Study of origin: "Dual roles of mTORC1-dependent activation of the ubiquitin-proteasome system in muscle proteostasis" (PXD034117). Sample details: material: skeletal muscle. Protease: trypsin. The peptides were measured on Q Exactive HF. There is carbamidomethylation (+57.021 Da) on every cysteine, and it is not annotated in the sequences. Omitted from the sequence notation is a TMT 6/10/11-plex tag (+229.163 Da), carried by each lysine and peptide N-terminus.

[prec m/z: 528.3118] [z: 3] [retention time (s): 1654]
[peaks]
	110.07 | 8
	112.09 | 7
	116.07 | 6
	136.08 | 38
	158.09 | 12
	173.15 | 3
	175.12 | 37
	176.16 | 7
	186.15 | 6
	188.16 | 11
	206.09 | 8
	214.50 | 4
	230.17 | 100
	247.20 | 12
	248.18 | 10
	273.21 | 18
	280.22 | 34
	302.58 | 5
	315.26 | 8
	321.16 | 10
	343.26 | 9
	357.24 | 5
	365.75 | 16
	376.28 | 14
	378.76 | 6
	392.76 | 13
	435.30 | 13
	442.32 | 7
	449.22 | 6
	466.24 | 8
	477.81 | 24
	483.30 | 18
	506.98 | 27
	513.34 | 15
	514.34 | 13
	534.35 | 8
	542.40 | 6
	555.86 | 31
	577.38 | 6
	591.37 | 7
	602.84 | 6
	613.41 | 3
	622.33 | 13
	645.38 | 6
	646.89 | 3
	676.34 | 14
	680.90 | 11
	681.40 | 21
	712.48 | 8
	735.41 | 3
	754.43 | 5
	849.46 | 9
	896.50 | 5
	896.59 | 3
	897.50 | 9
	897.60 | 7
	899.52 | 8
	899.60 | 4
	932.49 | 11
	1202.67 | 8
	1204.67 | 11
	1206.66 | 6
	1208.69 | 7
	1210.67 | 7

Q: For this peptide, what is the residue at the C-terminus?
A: Arginine [R].

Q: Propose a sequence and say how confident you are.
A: KM(ox)NLGVGAYR
Reliability: almost certain, 99%

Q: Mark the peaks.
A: {"175.12": "y1", "466.24": "y4", "622.33": "y6", "735.41": "y7", "849.46": "y8", "158.09": "y1-NH3", "321.16": "y2-NH3", "449.22": "y4-NH3", "932.49": "y9-CH4SO", "897.60": "b4-CH4SO", "506.98": "parent-CH4SO+++", "112.09": "Imm-R-NH3", "136.08": "Imm-Y", "230.17": "intact tag"}

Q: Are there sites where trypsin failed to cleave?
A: The count is 1, after K1.

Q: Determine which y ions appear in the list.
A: y1, y4, y6, y7 and y8.